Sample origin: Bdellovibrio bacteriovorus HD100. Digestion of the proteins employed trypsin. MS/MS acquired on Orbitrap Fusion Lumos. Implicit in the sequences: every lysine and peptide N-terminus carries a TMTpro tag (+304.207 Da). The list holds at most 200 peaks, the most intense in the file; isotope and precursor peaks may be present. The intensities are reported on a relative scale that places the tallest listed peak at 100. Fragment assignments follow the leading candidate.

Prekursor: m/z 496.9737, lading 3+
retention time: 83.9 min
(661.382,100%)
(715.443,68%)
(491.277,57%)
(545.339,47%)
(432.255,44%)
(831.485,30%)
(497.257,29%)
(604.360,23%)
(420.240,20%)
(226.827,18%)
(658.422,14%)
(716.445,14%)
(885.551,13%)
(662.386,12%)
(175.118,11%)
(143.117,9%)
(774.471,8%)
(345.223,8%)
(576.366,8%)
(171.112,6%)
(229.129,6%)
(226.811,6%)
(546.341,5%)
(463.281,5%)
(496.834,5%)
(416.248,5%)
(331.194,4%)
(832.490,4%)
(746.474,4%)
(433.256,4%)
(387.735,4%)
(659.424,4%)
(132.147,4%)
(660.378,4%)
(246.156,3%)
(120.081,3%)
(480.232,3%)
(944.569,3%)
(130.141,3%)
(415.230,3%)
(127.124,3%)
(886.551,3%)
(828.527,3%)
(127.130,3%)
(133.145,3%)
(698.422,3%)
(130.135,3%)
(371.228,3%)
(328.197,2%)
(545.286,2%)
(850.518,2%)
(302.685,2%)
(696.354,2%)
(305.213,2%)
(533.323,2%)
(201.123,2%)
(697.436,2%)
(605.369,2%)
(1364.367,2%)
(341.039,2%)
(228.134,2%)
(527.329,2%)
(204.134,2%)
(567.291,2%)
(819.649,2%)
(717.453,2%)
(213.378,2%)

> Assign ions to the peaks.
661.382 -> b4, 715.443 -> y7, 491.277 -> b2, 545.339 -> y5, 432.255 -> y4, 831.485 -> b6, 604.360 -> b3, 420.240 -> b1, 658.422 -> y6, 716.445 -> y7 isotope, 885.551 -> y9, 662.386 -> b4 isotope, 175.118 -> y1, 143.117 -> IG-CO internal, 774.471 -> b5, 345.223 -> y3, 576.366 -> a3, 171.112 -> IG internal, 229.129 -> y2-NH3, 546.341 -> y5 isotope, 463.281 -> a2, 832.490 -> b6 isotope, 746.474 -> a5, 433.256 -> y4 isotope, 659.424 -> y6 isotope, 132.147 -> reporter ion, 246.156 -> y2, 944.569 -> b7, 130.141 -> reporter ion, 415.230 -> y4-NH3, 127.124 -> reporter ion, 886.551 -> y9 isotope, 828.527 -> y8, 127.130 -> reporter ion, 133.145 -> reporter ion, 698.422 -> y7-NH3, 130.135 -> reporter ion, 371.228 -> GLLS internal, 328.197 -> y3-NH3, 305.213 -> cleaved tag, 201.123 -> LS internal, 697.436 -> y7-H2O, 605.369 -> b3 isotope, 228.134 -> GIG internal, 527.329 -> y5-H2O, 717.453 -> y7 2nd isotope

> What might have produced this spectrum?
DAIGIGLLSVAR
Match confidence: confident

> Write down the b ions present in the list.
b1, b2, b3, b4, b5, b6 and b7.

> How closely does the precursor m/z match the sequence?
A theoretical m/z of 496.9738 puts the error at -0.2 ppm.

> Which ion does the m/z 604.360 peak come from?
Identity of m/z 604.360: b3 - the first 3 residues (DAI), charge 1+.